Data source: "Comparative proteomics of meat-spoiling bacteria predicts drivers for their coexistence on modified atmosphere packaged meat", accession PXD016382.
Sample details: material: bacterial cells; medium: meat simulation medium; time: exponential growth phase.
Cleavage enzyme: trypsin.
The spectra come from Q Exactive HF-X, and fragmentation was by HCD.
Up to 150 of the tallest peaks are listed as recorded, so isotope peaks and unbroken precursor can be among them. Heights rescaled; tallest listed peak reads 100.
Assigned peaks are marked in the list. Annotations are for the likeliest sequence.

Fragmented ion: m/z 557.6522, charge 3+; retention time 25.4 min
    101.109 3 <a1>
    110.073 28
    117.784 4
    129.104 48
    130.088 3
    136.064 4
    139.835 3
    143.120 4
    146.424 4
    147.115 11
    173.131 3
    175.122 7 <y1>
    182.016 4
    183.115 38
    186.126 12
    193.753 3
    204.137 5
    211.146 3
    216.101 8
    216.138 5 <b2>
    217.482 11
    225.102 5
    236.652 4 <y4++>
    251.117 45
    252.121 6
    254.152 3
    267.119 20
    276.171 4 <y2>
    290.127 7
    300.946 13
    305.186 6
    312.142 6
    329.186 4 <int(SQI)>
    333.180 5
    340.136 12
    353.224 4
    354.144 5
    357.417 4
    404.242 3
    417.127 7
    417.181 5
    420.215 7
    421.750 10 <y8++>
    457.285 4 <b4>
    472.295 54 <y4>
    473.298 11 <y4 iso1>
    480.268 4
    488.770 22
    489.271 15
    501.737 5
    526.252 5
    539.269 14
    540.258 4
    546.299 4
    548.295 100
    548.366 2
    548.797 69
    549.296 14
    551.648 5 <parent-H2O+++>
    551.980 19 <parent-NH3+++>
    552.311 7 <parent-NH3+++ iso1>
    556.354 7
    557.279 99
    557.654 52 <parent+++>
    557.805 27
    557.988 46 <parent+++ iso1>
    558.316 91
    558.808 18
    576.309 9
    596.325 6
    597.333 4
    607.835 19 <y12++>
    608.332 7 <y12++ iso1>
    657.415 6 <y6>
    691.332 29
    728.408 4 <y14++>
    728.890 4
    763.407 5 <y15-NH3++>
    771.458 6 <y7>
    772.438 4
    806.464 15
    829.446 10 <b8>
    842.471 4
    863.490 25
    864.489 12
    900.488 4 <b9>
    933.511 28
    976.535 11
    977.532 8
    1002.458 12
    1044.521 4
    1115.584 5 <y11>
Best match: KSQIVGTDANGKPVTR (0.99)
Modifications: none | Matched intensity: 23% | Cleavages seen: 9 of 15 | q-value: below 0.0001 | Protein: Transposase (KIJ12_07170, A0A9Q3SZI7) | Organism: Leuconostoc gasicomitatum | Neutral mass: 1669.935 Da | Order not shown by the fragments: K1-S2, Q3-I4, G6-D8, G11-K12, P13-V14